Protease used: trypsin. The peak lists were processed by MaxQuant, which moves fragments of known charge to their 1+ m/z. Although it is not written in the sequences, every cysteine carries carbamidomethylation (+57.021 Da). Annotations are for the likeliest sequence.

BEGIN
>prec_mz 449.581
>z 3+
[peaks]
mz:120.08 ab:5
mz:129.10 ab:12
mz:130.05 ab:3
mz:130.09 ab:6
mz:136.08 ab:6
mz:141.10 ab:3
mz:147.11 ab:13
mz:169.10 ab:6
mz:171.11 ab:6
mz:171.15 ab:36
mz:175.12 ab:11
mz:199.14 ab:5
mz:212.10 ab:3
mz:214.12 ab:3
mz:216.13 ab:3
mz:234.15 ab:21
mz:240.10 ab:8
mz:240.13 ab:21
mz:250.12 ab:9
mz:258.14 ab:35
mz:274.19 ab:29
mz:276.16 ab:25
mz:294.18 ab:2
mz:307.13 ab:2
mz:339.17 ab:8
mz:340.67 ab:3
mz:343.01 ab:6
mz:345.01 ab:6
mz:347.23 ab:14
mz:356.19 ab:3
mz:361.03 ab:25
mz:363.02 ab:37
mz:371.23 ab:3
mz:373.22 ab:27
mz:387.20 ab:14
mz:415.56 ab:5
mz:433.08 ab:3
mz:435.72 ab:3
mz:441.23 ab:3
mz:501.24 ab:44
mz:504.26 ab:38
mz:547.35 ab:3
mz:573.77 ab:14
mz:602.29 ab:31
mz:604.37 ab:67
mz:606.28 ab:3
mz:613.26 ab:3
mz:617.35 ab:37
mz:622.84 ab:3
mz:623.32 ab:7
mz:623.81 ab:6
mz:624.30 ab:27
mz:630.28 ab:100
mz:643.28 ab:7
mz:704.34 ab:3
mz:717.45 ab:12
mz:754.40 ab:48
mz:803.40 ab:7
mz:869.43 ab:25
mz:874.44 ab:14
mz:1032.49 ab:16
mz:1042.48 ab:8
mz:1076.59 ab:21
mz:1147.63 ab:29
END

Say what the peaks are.
ion	m/z
y1 +K	147.11
y2 +S	234.15
y3 +I	347.23
y5 +SL	547.35
y6 +G	604.37
y7 +L	717.45
b3 +RTE	387.20
b4 +N	501.24
b5 +E	630.28
y1-H2O	129.10
y1-NH3	130.09
y2-H2O	216.13
b5-NH3	613.26
b5-NH3^2+	307.13
a5	602.29
int. LGS-H2O	240.13
int. LGS	258.14
int. LGSL	371.23

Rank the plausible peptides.
RTENELGSLISK
P(correct): 0.99

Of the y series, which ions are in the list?
y1, y2, y3, y5, y6 and y7.

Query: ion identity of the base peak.
The annotation at m/z 630.28 is b5, which stands for the first 5 residues (RTENE), charge 1+.

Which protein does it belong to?
DNA polymerase delta subunit 3 (LOC113496329, A0A7E5VSL5, Trichoplusia ni), residues 139 to 150.

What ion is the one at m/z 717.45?
For m/z 717.45, the assignment is y7: the last 7 residues (LGSLISK), charge 1+.